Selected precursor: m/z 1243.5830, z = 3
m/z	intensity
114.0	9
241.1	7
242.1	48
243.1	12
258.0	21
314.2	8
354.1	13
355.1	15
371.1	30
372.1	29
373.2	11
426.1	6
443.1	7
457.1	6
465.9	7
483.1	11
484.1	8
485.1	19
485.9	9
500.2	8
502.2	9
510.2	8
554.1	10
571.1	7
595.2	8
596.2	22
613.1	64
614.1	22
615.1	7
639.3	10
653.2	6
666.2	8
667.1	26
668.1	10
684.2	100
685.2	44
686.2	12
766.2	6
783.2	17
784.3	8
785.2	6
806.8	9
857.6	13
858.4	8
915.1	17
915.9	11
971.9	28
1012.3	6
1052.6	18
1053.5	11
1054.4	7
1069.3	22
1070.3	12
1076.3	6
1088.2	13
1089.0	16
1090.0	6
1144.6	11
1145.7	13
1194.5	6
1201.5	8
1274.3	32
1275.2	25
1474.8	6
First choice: (+42.01)-AQENQAVDNGLPC(+57.02)NAYLDTSLREDENMQHILK
Probability: 0.99
Monoisotopic mass: 3727.7206 Da; Precursor error: +1.8 ppm; Cleavages seen: 16 of 31; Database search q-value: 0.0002; From protein: Nuclear nucleic acid-binding protein C1D (Rrp47, Q9VXL4); Residues: 2-33; Organism: Drosophila melanogaster; Measured neutral mass: 3727.727 Da; Order not shown by the fragments: Q2-E3, D8-G10, P12-C13, A15-Y16, S20-Q28, I30-K32
Annotated peaks: b1 (114.0), b2 or y2-H2O (242.1), b3-NH3 (354.1), y3-H2O (355.1), b3 (371.1), y3 (373.2), a4 (457.1), b4 (485.1), y4 (510.2), b5-H2O (595.2), b5-NH3 (596.2), b5 (613.1), b5 iso1 (614.1), b6-H2O (666.2), b6-NH3 (667.1), b6-NH3 iso1 (668.1), b6 (684.2), b6 iso1 (685.2), b7-NH3 (766.2), b7 (783.2), b7 iso1 (784.3), y13++ (806.8), y14++ (857.6), y15++ (915.1), y16++ (971.9), b10 (1069.3), b10 iso1 (1070.3), y18++ (1089.0), y19++ (1145.7), y21++ (1274.3)

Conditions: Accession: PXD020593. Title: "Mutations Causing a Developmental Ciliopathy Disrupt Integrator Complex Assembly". Species in the dataset: Drosophila melanogaster and Homo sapiens. The study identifies INTS13 germline variants in families with an oral-facial-digital ciliopathy and tests how they affect Integrator complex assembly. These runs are affinity pull-downs from nuclear extracts of S2 cells expressing tagged wild-type INTS13, the two patient-derived INTS13 variants, or INTS15, compared with control pull-downs, to identify co-purifying Integrator subunits. Digestion: trypsin. These spectra were measured on Orbitrap Fusion. Low-resolution MS/MS; allow 0.5 m/z on fragment masses.